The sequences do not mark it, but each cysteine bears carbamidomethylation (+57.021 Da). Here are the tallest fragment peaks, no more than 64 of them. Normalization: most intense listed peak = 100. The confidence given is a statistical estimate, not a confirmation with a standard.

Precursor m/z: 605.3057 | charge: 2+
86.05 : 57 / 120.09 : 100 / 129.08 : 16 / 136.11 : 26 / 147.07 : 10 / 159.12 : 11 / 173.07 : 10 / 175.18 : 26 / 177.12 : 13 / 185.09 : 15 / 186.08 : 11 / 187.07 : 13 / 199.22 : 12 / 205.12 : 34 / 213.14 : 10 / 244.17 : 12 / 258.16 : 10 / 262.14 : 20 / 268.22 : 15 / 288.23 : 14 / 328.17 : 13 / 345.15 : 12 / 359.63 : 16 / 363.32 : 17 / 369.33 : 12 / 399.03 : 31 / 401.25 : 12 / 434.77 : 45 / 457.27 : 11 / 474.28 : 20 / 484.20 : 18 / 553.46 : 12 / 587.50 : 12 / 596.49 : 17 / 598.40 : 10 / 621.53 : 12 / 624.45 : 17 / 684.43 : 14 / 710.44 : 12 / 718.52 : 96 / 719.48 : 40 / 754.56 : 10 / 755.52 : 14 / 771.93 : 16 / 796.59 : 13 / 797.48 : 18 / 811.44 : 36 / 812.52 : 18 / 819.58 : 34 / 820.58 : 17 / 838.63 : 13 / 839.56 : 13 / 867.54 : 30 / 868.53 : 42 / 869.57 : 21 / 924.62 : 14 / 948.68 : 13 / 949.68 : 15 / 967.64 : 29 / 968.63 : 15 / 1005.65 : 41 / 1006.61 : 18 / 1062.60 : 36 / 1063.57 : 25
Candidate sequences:
* FGGETPFWLR, 99%
Chemical formula: C59H80N14O14
Calculated monoisotopic mass: 1208.5978 Da
Precursor mass error: -0.8 ppm
Share of listed intensity explained: 43%
Protein match: Transmembrane protein (TGME49_258560, S8F763)
Position in protein: 449-458
Order taken from the database: F7-W8
What each peak is: 86.05 (L/I immonium); 159.12 (W immonium); 175.18 (y1); 177.12 (a2); 187.07 (b2-H2O); 205.12 (b2); 244.17 (b3-H2O); 262.14 (b3); 288.23 (y2); 363.32 (a4); 457.27 (y3-NH3); 474.28 (y3 or b5-H2O); 596.49 (precursor-H2O++); 621.53 (y4); 718.52 (y5); 719.48 (y5 isotope); 819.58 (y6); 820.58 (y6 isotope); 948.68 (y7); 1005.65 (y8); 1006.61 (y8 isotope); 1062.60 (y9); 1063.57 (y9 isotope)

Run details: The origin of the sample is Toxoplasma gondii. Digestion protease: trypsin. The mass spectrometer was Orbitrap Eclipse. Expect fragment mass errors of up to 0.5 m/z.